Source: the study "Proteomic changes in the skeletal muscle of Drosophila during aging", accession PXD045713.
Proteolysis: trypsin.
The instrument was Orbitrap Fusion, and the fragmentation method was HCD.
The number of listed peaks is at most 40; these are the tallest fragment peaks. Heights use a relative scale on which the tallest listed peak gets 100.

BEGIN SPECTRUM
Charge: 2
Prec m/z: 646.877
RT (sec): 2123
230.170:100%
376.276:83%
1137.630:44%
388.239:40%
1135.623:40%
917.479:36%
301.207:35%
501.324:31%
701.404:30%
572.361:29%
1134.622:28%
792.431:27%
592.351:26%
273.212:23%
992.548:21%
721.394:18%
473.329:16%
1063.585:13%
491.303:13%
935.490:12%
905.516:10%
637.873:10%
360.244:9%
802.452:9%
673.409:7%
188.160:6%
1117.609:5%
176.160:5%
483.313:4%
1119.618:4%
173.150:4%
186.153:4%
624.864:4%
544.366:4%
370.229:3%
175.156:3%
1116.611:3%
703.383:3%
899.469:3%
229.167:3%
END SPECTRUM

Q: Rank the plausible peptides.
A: [TMT6plex]-ASLAETDK[TMT6plex]
Est. probability: 0.99

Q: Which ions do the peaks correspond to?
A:
230.17  intact tag
376.28  y1
388.24  b2
917.48  b7
301.21  b1
501.32  b3
701.40  b5
572.36  b4
792.43  y5
592.35  y3
273.21  a1
992.55  y7
721.39  y4
473.33  a3
491.30  y2
905.52  y6
637.87  precursor-H2O²⁺
360.24  a2
802.45  b6
673.41  a5
483.31  b3-H2O
544.37  a4
370.23  b2-H2O
703.38  y4-H2O
899.47  b7-H2O

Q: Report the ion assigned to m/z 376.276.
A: m/z: 376.276 | Ion: y1 | Description: the last residue (K), charge 1+